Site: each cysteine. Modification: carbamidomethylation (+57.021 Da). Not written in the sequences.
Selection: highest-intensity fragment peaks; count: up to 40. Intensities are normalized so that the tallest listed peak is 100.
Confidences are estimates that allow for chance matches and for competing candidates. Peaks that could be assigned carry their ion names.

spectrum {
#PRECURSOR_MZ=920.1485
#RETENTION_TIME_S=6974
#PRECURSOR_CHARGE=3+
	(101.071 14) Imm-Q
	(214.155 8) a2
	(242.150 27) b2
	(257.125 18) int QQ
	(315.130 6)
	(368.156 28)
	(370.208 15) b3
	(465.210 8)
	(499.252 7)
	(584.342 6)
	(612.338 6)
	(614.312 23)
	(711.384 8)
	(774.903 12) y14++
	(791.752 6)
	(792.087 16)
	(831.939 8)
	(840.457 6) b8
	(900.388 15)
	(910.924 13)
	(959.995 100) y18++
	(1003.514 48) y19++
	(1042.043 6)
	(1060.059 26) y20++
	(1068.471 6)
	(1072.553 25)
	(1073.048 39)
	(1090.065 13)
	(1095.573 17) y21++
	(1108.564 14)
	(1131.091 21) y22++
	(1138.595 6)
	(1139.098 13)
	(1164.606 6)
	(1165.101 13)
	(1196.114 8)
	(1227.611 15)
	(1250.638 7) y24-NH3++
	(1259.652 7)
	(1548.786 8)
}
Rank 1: LQQQAALSPTTAPAVSSVSKQETIM(+15.99)R
Chance of being right: 90%
Alternatives: none
PTMs: oxidation on M25
Formula: C116H200N34O41S
Error: -3.4 ppm
Matched intensity: 49%
Source protein: Transcriptional repressor p66-beta (GATAD2B, Q8WXI9)
Taxon: Homo sapiens
Neutral mass: 2757.424 Da
Order taken from the database: L1-Q2, P9-A12, P13-R26

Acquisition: Origin (species): Homo sapiens. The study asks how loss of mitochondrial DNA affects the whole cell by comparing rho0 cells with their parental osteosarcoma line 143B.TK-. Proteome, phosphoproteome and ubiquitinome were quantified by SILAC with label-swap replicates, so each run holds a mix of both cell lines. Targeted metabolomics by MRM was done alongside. Digestion of the proteins employed trypsin. Dissociation method: HCD.